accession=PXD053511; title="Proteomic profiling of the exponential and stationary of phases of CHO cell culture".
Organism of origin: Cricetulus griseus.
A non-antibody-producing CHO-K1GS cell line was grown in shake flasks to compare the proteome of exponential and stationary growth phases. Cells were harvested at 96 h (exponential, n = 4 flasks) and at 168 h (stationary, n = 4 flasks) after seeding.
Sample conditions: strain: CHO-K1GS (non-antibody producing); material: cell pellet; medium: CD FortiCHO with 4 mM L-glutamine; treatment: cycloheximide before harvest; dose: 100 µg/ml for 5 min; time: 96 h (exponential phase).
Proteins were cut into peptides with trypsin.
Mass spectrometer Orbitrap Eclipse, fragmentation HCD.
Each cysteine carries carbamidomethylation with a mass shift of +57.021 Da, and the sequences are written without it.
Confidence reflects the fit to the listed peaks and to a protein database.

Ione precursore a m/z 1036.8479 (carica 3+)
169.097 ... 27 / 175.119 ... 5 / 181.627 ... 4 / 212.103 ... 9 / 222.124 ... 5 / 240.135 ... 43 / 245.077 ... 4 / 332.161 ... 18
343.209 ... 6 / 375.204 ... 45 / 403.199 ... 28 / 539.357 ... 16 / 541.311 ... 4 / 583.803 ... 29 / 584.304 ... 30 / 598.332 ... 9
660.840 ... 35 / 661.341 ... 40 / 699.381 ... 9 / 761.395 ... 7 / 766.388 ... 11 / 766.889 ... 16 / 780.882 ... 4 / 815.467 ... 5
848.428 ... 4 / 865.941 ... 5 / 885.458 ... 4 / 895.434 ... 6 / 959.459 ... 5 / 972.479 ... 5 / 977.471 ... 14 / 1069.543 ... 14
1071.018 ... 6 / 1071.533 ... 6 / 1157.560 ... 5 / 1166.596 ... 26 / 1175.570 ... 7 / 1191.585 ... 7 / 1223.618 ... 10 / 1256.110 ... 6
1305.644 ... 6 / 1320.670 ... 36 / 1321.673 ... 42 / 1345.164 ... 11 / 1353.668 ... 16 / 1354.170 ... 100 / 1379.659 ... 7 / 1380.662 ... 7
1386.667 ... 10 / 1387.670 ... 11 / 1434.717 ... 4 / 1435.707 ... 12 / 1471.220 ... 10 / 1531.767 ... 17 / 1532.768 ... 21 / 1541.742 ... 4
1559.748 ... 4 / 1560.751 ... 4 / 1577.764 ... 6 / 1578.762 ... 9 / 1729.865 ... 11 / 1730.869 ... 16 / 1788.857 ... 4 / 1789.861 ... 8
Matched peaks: y1 at 175.119 | y3 at 343.209 | y5 at 541.311 | y6 at 598.332 | y7 at 699.381 | y8 at 885.458 | y10 at 1069.543 | y11 at 1166.596 | y11²⁺ at 583.803 | y12 at 1223.618 | y13 at 1320.670 | y13²⁺ at 660.840 | y14 at 1434.717 | y15 at 1531.767 | y15²⁺ at 766.388 | y17 at 1729.865 | y26²⁺ at 1353.668 | b2 at 169.097 | b3 at 240.135 | b4 at 403.199 | b13 at 1379.659 | b15 at 1577.764 | b17 at 1788.857 | b24²⁺ at 1256.110 | y26-NH3²⁺ at 1345.164 | b3-H2O at 222.124 | b15-H2O at 1559.748 | a4 at 375.204 | internal PN at 212.103 | internal PAY at 332.161 | y11²⁺ 13C at 584.304 | y13²⁺ 13C at 661.341 | y15²⁺ 13C at 766.889 | y13 13C at 1321.673 | b13 13C at 1380.662 | y15 13C at 1532.768 | b15-H2O 13C at 1560.751 | b15 13C at 1578.762 | y17 13C at 1730.869 | b17 13C at 1789.861
Suggested sequence: APAYPVELQGHSEPTPNPGPPSWTGPTPAR, 99%
Molecular formula: C140H206N38O43 | Precursor mass error: +3.8 ppm | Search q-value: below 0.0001 | Source protein: Motile sperm domain-containing protein 3 (Mospd3, G3I665) | Protein positions: 137-166 | Measured neutral mass: 3107.522 Da | Order taken from the database: A1-P2, P5-E13, P14-T15, P21-S22, P26-T27, P28-A29